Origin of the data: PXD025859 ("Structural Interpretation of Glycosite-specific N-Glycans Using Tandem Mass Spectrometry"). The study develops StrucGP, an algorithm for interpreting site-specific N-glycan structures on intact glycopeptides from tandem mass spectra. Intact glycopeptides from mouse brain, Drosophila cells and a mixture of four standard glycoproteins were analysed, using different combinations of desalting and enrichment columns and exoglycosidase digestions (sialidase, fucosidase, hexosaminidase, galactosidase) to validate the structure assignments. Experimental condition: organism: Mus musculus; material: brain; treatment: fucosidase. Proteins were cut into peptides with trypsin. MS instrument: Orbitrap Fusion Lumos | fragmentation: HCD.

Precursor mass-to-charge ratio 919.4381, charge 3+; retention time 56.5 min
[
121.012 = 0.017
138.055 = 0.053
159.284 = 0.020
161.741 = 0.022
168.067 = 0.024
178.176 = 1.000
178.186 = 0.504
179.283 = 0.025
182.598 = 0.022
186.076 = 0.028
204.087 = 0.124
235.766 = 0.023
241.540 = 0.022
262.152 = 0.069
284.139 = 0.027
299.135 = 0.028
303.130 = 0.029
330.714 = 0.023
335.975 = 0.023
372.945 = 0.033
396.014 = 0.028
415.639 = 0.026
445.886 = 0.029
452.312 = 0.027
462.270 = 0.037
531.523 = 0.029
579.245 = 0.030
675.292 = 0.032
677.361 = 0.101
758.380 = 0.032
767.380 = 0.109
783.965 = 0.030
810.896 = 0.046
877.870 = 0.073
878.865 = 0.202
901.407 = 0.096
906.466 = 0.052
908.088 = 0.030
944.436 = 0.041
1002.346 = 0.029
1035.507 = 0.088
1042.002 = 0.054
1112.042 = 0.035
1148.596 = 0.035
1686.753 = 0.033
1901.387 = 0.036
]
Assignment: SQSSEGVSSLSSSPSNSLETQSQSLSR, 90%
Formula: C108H182N34O50
Calculated mass: 2755.2744 Da
Precursor mass error: +6.6 ppm
Stretches of unproven order: S1-S3, S4-V7, S8-S12, P14-S17, T20-Q21, S22-Q23, S24-L25, S26-R27
Assignments:
[
121.012 = 0.017 = n/a
138.055 = 0.053 = n/a
159.284 = 0.020 = n/a
161.741 = 0.022 = n/a
168.067 = 0.024 = n/a
178.176 = 1.000 = n/a
178.186 = 0.504 = n/a
179.283 = 0.025 = n/a
182.598 = 0.022 = n/a
186.076 = 0.028 = n/a
204.087 = 0.124 = n/a
235.766 = 0.023 = n/a
241.540 = 0.022 = n/a
262.152 = 0.069 = y2
284.139 = 0.027 = n/a
299.135 = 0.028 = n/a
303.130 = 0.029 = b3
330.714 = 0.023 = n/a
335.975 = 0.023 = n/a
372.945 = 0.033 = n/a
396.014 = 0.028 = n/a
415.639 = 0.026 = n/a
445.886 = 0.029 = n/a
452.312 = 0.027 = n/a
462.270 = 0.037 = y4
531.523 = 0.029 = n/a
579.245 = 0.030 = n/a
675.292 = 0.032 = b7
677.361 = 0.101 = y6
758.380 = 0.032 = y14-18^2
767.380 = 0.109 = y14^2
783.965 = 0.030 = n/a
810.896 = 0.046 = y15^2
877.870 = 0.073 = n/a
878.865 = 0.202 = n/a
901.407 = 0.096 = n/a
906.466 = 0.052 = y8
908.088 = 0.030 = n/a
944.436 = 0.041 = b10-18
1002.346 = 0.029 = n/a
1035.507 = 0.088 = y9
1042.002 = 0.054 = n/a
1112.042 = 0.035 = n/a
1148.596 = 0.035 = y10
1686.753 = 0.033 = n/a
1901.387 = 0.036 = n/a
]